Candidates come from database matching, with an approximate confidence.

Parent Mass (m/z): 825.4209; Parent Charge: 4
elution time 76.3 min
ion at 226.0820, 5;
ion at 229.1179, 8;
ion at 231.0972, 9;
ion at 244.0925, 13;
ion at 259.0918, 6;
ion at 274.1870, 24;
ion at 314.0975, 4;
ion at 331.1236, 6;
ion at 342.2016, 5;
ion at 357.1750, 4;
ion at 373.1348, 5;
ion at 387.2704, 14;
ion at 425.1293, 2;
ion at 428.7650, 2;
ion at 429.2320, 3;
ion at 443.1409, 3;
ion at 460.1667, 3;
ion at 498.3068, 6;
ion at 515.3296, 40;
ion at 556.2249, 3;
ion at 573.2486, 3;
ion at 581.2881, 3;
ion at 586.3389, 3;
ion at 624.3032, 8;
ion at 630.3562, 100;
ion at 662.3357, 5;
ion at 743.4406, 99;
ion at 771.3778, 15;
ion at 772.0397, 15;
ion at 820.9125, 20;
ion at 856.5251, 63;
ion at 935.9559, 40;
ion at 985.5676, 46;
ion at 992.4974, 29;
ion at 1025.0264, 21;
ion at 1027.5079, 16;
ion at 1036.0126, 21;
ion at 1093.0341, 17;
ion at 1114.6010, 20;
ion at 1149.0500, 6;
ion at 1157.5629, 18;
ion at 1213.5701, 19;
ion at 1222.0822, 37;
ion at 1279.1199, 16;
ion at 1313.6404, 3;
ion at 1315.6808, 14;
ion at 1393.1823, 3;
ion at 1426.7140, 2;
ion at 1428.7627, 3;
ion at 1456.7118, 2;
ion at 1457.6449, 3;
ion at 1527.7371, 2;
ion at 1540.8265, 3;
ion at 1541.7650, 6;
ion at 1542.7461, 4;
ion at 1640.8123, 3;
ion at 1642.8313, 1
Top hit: TDKPRLEDKDDLDVTELSNEELLDQLVR (0.99)
Mods: none
Bonds covered: 16 of 27
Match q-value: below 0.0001
Protein's organism: Mus musculus
Measured neutral mass: 3297.654 Da
Residues the ladder does not order: T1-D11, V27-R28
Marked peaks:
226.0820 → internal-NE-H2O
229.1179 → internal-DL
231.0972 → internal-TE
244.0925 → internal-NE
259.0918 → internal-EE
274.1870 → y2
331.1236 → internal-SNE
342.2016 → internal-LLD
357.1750 → internal-LDQ
373.1348 → internal-NEE
387.2704 → y3
428.7650 → y7^2
429.2320 → internal-LDVT
460.1667 → internal-SNEE
498.3068 → y4-NH3
515.3296 → y4
581.2881 → b15^3
624.3032 → b16^3
630.3562 → y5
743.4406 → y6
771.3778 → b13^2
772.0397 → b20^3
820.9125 → b14^2
856.5251 → y7
935.9559 → b16^2
985.5676 → y8
992.4974 → b17^2
1027.5079 → b18-NH3^2
1036.0126 → b18^2
1093.0341 → b19^2
1114.6010 → y9
1149.0500 → b20-NH3^2
1157.5629 → b20^2
1213.5701 → b21-NH3^2
1222.0822 → b21^2
1313.6404 → b11
1315.6808 → y11
1426.7140 → b12
1428.7627 → y12
1456.7118 → b25^2
1640.8123 → b14

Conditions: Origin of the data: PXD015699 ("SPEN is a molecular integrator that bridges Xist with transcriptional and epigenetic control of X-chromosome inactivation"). Taxon: Mus musculus. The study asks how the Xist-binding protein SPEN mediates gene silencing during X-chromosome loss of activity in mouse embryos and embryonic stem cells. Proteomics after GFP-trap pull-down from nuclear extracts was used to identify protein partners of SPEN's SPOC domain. Experimental condition: material: nuclear extract; extract: GFP-trap immunoprecipitate. The protease used was trypsin. Precursors were fragmented using HCD; instrument: Q Exactive HF-X.